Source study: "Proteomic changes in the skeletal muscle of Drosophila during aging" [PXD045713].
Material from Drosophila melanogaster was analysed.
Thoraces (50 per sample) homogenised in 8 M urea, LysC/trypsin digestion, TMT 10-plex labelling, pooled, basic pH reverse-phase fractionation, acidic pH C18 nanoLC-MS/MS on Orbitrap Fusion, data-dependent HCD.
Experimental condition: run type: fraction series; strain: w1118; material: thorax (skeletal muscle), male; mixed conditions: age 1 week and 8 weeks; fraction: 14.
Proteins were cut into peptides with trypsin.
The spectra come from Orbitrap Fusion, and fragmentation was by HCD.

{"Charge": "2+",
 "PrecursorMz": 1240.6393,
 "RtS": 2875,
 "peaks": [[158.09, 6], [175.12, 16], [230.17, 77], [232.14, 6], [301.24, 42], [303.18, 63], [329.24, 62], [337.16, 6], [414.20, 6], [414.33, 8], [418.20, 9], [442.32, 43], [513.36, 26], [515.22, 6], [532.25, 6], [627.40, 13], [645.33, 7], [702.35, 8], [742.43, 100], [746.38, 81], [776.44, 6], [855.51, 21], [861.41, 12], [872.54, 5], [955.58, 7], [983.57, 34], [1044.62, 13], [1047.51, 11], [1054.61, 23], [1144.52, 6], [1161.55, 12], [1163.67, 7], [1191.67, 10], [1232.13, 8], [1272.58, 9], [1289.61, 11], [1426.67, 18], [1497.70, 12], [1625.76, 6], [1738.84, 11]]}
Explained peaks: 158.09 [y1-NH3]; 175.12 [y1]; 230.17 [whole tag]; 232.14 [y2]; 301.24 [a1]; 303.18 [y3]; 329.24 [b1]; 337.16 [int(QAH)]; 414.20 [int(LAND)]; 414.33 [a2]; 418.20 [y4]; 442.32 [b2]; 513.36 [b3]; 515.22 [y5-NH3]; 532.25 [y5]; 627.40 [b4]; 645.33 [y6]; 742.43 [b5]; 746.38 [y7]; 855.51 [b6]; 861.41 [y8]; 955.58 [a7]; 983.57 [b7]; 1047.51 [y10]; 1054.61 [b8]; 1144.52 [y11-NH3]; 1161.55 [y11]; 1163.67 [a9]; 1191.67 [b9]; 1232.13 [precursor-NH3++]; 1272.58 [y12-NH3]; 1289.61 [y12]; 1426.67 [y13]; 1497.70 [y14]; 1625.76 [y15]; 1738.84 [y16]
Suggested sequence: [TMT6plex]-VLANDIQAHQNSVDTLNDAGR (99%)
Mods: a TMT 6/10/11-plex tag on the N-terminus | Molecular formula: C100[13C]4H171N32[15N]O37 | Error: +0.9 ppm | Explained intensity: 96% | Bond coverage: 19 of 20 | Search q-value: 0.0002 | Source protein: Short stop, isoform H (shot, A1Z9J3) | Organism: Drosophila melanogaster | Stretches of unproven order: S12-V13